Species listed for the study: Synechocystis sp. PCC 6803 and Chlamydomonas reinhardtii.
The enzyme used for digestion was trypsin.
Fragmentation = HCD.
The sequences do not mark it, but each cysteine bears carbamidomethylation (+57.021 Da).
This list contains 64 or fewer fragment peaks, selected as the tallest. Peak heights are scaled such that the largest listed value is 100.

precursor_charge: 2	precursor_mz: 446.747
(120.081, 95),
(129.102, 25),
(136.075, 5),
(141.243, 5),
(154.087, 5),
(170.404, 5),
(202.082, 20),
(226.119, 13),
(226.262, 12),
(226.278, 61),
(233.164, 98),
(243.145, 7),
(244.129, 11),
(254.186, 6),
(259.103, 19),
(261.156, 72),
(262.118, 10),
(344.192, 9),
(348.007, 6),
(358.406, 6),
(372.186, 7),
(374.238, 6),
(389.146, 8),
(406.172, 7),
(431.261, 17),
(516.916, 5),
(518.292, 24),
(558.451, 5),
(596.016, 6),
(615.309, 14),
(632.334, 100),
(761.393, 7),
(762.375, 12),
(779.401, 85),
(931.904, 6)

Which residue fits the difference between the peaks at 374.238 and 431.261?
That is a gap of 57.023, so it matches glycine (G) (residue mass 57.021).

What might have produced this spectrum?
IFNSGINK
Match probability: 0.99
Not ruled out: nothing close

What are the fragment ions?
374.238 y3+, 431.261 y4+, 518.292 y5+, 779.401 y7+, 261.156 b2+, 632.334 b6+, 129.102 y1-H2O+, 244.129 y2-NH3+, 761.393 y7-H2O+, 762.375 y7-NH3+, 243.145 b2-H2O+, 615.309 b6-NH3+, 233.164 a2+, 202.082 internal NS, 259.103 internal NSG, 262.118 internal FN, 372.186 internal NSGI, 406.172 internal FNSG, 120.081 immonium F

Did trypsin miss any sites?
No.